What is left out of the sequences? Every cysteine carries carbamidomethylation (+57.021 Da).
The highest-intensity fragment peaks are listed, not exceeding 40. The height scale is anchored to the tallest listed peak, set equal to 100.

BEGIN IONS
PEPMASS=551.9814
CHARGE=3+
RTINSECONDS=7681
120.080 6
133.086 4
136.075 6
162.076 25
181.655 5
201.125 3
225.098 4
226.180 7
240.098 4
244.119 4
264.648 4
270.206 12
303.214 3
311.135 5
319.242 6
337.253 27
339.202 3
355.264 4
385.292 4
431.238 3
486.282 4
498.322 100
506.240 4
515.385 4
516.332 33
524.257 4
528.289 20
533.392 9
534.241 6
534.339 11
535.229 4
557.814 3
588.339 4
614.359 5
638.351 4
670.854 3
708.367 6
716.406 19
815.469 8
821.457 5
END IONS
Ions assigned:
mz,ion
240.098,b2-NH3
303.214,y2
311.135,b3-NH3
557.814,y11++
588.339,y5
614.359,y12++
708.367,b7-H2O
716.406,y7
815.469,y8
821.457,b8-H2O
Best hit: QQAVIDALVGAGLDRK (confidence 0.90)
PTMs: none
Elemental formula: C71H124N22O23
Monoisotopic mass: 1652.9210 Da
Error: +0.8 ppm
Backbone bonds with an ion: 6 of 15
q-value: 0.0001
From protein: Probable conserved lipoprotein LpqG (lpqG, I6X7X3)
Protein positions: 77-92
Order not shown by the fragments: Q1-V4, D6-L8, G10-A11, G12-D14, R15-K16

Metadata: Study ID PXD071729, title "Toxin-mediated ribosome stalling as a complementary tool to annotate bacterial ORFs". organism=Mycobacterium tuberculosis H37Rv. Enzymatic digestion was performed using trypsin. MS instrument: Orbitrap Eclipse.